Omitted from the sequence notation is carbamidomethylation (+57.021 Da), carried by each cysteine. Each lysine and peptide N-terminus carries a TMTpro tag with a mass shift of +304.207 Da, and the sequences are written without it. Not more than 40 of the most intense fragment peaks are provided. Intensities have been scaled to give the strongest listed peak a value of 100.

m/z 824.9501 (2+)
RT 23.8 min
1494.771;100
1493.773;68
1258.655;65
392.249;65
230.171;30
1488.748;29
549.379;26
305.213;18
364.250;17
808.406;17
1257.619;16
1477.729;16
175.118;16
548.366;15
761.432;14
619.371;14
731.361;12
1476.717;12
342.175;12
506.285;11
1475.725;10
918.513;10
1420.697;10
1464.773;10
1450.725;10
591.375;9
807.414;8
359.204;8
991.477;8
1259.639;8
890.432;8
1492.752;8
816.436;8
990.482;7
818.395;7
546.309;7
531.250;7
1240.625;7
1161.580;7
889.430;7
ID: SPGLTASPTSSPSR, probability 0.99
Formula: C63[13C]7H118N18[15N]2O25; Calculated monoisotopic mass: 1647.8753 Da; Matched intensity: 31%; Cleavages seen: 8 of 13; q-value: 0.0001; Protein match: FHF complex subunit HOOK-interacting protein 1B (Fhip1b, Q3U2I3); Residues: 523-536; Order not shown by the fragments: P2-G3, P8-S11, P12-S13
Labelled peaks: 175.118 (y1), 359.204 (y3), 731.361 (y7), 818.395 (y8), 889.430 (y9), 990.482 (y10), 1257.619 (y13), 392.249 (b1), 546.309 (b3), 918.513 (b7), 342.175 (y3-NH3), 1240.625 (y13-NH3), 364.250 (a1), 816.436 (parent-NH3 2+), 305.213 (intact tag), 991.477 (y10 iso1)

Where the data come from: Sample origin: Mus musculus. Peptides were generated by digestion with trypsin. The experiment used Orbitrap Fusion Lumos as its mass spectrometer.